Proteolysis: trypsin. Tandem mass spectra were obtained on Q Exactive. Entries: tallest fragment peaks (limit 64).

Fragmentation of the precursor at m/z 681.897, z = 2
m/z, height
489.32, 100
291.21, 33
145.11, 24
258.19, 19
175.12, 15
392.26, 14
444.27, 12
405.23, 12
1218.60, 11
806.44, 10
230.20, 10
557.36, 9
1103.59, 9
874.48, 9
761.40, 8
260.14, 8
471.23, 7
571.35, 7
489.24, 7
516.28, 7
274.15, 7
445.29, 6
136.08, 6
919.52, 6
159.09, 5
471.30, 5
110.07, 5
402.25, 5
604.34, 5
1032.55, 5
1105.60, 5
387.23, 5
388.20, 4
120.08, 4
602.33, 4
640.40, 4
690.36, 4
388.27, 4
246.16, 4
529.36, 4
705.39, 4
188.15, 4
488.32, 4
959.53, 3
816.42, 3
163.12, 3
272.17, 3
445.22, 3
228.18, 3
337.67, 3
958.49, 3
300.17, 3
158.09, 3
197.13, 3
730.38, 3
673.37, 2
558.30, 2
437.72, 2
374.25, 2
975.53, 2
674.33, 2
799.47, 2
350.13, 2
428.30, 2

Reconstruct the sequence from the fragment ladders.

Precursor (2+) at m/z 681.897: neutral mass 1361.779 Da.

y ions read from the C-terminal end; the starting point is water plus a proton (19.018):
y1 291.21: +272.19 = K(+144.10)
y2 392.26: +101.05 = T
y3 489.32: +97.06 = P
y4 604.34: +115.02 = D
y5 705.39: +101.05 = T
y6 806.44: +101.05 = T
y7 919.52: +113.08 = L/I
y8 1105.60: +186.08 = W
Remaining mass between the last y ion and MH+: 257.19 = L/I with the terminal +144.10

The b ladder begins at 1.007 (a proton) and is read from the N-terminus:
b1 258.19: +257.18 = L/I with the terminal +144.10
b2 444.27: +186.08 = W
b3 557.36: +113.09 = L/I
b 874.48: +317.12 = possibly M + W
Taking water and the last b ion from MH+ leaves 470.30 = a gap that this step does not resolve

So the match is (+144.10)-LWLTTDPTK(+144.10), and its mass works out to 1361.780 Da. The ladders do not distinguish L from I.

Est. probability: 0.99
Matched peaks: 145.11 (whole tag), 159.09 (W immonium), 230.20 (a1), 258.19 (b1), 272.17 (WL-CO internal), 291.21 (y1), 300.17 (WL internal), 374.25 (y2-H2O), 392.26 (y2), 444.27 (b2), 471.30 (y3-H2O), 489.32 (y3), 529.36 (a3), 557.36 (b3), 604.34 (y4), 640.40 (b4-H2O), 705.39 (y5), 806.44 (y6), 874.48 (b6), 919.52 (y7), 1105.60 (y8)